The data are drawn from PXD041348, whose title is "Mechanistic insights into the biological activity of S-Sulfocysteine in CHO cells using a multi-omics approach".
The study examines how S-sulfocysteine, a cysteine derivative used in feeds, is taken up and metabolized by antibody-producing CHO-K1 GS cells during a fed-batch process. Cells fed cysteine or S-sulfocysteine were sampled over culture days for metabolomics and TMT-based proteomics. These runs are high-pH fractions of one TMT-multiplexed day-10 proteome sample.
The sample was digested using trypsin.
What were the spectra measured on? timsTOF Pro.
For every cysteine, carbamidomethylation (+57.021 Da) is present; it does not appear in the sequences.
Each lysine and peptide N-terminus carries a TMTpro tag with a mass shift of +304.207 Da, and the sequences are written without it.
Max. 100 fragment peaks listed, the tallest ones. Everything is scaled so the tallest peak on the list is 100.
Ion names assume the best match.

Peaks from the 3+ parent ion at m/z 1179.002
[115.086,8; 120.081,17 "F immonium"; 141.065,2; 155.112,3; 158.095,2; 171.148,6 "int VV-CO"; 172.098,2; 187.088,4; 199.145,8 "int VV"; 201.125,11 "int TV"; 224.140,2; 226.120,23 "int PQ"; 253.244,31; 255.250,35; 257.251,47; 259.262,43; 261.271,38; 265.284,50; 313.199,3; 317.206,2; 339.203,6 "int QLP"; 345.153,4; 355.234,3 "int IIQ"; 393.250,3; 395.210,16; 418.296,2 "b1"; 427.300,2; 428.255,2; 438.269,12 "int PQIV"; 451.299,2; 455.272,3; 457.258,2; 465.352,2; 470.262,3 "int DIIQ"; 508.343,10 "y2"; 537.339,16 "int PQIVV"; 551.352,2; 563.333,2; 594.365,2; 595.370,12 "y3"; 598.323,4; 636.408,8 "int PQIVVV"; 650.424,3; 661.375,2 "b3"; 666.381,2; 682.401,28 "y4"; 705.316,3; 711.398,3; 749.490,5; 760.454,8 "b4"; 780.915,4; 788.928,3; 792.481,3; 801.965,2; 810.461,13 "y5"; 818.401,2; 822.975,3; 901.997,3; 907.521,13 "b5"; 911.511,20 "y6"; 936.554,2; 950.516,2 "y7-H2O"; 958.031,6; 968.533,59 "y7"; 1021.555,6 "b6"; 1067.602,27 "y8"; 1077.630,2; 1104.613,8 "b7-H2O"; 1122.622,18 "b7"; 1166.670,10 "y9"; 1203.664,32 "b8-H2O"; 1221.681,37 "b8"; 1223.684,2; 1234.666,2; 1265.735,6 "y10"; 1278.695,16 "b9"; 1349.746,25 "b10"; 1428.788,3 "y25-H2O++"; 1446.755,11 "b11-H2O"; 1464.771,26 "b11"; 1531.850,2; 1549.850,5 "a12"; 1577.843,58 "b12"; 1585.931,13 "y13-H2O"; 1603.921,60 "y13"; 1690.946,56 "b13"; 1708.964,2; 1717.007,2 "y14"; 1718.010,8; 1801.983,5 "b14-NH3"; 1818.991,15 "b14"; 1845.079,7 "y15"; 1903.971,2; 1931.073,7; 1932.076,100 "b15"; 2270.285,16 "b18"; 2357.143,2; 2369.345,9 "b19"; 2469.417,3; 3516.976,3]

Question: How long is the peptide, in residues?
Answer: It has 28 residues.

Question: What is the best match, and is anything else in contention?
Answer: LQDVFNTVGADIIQLPQIVVVGTQSSGK
ID confidence: confident
Other contenders: none in contention